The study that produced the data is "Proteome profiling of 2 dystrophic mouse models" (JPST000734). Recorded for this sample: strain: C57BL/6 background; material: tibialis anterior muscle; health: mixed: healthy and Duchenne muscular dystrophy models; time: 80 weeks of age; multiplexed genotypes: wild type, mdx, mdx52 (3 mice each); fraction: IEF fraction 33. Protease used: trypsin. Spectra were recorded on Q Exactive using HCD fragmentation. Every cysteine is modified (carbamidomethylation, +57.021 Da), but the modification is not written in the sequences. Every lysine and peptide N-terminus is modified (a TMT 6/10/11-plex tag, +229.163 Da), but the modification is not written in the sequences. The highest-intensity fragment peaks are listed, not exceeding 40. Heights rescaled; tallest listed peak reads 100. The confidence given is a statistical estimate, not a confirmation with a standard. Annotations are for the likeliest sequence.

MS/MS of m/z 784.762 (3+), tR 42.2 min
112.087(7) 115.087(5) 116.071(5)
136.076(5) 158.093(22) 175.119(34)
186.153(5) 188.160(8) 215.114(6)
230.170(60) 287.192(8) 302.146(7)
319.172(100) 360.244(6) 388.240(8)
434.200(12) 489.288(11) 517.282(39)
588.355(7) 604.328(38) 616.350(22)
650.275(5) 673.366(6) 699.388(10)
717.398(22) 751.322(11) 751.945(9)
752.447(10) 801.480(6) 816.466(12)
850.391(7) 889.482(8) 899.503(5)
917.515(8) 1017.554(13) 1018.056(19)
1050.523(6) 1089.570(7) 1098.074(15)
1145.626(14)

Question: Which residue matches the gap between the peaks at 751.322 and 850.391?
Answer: Gap 99.069: valine (V), residue mass 99.068.

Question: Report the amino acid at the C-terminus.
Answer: R = arginine.

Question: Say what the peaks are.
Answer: {"Imm-R-NH3": 112.087, "y1-NH3": 158.093, "y1": 175.119, "y2-NH3": 215.114, "tag ion": 230.170, "b1": 287.192, "y3-NH3": 302.146, "y3": 319.172, "a2": 360.244, "b2": 388.240, "y4": 434.200, "a3": 489.288, "b3": 517.282, "a4": 588.355, "y9^2": 604.328, "b4": 616.350, "y6": 650.275, "b5-H2O": 699.388, "b5": 717.398, "y7": 751.322, "b10^2": 751.945, "b10^2 isotope": 752.447, "b11^2": 801.480, "b6": 816.466, "y8": 850.391, "b7-H2O": 899.503, "b7": 917.515, "b15^2": 1017.554, "b15^2 isotope": 1018.056, "b9": 1145.626}

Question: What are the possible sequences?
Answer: GTEVTVTIDKVTSEDSGR [0.99]

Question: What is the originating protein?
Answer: Myomesin-3 (Myom3, A2ABU4), residues 1389 to 1406.

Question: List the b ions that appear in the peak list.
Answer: b1, b2, b3, b4, b5, b6, b7, b9, b10, b11 and b15.

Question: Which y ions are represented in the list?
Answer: y1, y3, y4, y6, y7, y8 and y9.